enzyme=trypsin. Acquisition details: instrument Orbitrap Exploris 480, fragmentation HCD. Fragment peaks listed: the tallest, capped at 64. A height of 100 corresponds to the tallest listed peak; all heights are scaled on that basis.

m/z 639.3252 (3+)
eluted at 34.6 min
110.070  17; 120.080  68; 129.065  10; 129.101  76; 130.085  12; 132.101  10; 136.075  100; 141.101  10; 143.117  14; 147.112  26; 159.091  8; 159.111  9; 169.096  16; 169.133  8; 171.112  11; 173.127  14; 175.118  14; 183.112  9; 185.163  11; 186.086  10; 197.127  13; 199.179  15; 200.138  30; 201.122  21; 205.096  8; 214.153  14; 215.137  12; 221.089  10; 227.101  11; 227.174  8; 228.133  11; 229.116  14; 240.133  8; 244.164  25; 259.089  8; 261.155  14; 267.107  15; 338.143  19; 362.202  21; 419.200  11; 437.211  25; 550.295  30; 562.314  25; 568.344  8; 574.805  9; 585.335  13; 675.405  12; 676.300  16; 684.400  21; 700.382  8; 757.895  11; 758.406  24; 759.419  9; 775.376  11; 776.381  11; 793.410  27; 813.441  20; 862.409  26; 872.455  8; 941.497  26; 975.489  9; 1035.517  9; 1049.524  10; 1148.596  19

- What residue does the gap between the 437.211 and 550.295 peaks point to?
  For a gap of 113.084, the match is leucine or isoleucine (L/I), with residue mass 113.084.

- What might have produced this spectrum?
  EHAVIPEFGNM[Oxidation]ITVTGGK, probability 99%

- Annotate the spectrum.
  147.112 is y1; 261.155 is y3; 362.202 is y4; 562.314 is y6; 675.405 is y7; 267.107 is b2; 338.143 is b3; 437.211 is b4; 550.295 is b5; 776.381 is b7; 129.101 is y1-18; 130.085 is y1-17; 975.489 is y10-18; 419.200 is b4-18; 110.070 is immonium H; 120.080 is immonium F

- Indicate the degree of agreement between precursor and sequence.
  Theory gives m/z 639.3243; the error is then +1.5 ppm.

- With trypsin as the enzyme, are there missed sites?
  Missed cleavages: none.

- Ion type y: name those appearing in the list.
  y1, y3, y4, y6 and y7.

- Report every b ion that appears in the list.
  b2, b3, b4, b5 and b7.